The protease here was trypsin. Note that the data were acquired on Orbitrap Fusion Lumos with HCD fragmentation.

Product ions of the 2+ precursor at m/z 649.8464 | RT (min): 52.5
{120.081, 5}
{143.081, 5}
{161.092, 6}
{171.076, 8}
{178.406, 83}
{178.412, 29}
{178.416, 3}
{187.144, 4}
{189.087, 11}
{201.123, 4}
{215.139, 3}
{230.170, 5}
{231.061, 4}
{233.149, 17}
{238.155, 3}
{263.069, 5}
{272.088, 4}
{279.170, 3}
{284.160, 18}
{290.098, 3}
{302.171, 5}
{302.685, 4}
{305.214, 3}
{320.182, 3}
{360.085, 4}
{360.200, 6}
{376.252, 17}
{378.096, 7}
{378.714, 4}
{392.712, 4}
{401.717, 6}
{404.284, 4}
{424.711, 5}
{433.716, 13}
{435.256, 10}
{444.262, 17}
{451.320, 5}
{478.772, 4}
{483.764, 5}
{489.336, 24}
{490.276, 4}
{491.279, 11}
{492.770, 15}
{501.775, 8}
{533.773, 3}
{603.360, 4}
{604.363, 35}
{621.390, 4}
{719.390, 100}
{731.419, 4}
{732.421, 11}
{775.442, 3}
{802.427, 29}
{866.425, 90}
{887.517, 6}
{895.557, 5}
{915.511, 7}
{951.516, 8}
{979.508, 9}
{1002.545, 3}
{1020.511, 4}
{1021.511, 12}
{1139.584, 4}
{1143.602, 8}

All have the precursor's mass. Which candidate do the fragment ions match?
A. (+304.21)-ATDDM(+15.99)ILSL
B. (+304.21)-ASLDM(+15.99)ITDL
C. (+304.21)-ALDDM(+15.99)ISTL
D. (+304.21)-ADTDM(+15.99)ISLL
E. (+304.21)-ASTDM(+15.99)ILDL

(+304.21)-ALDDM(+15.99)ISTL, candidate C. Compare the matched b and y ions: 1 for A, 2 for B, 8 for C, 2 for D and 1 for E.

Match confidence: near certain, 99%
Peak identities: 215.139 [y(2)-H2O], 233.149 [y(2)], 302.171 [y(3)-H2O], 305.214 [cleaved tag], 320.182 [y(3)], 376.252 [b(1)], 378.096 [DDM(+15.99) internal], 489.336 [b(2)], 604.363 [b(3)], 719.390 [b(4)], 802.427 [b(5)-CH4SO], 866.425 [b(5)], 915.511 [b(6)-CH4SO], 951.516 [a(6)], 979.508 [b(6)], 1002.545 [b(7)-CH4SO]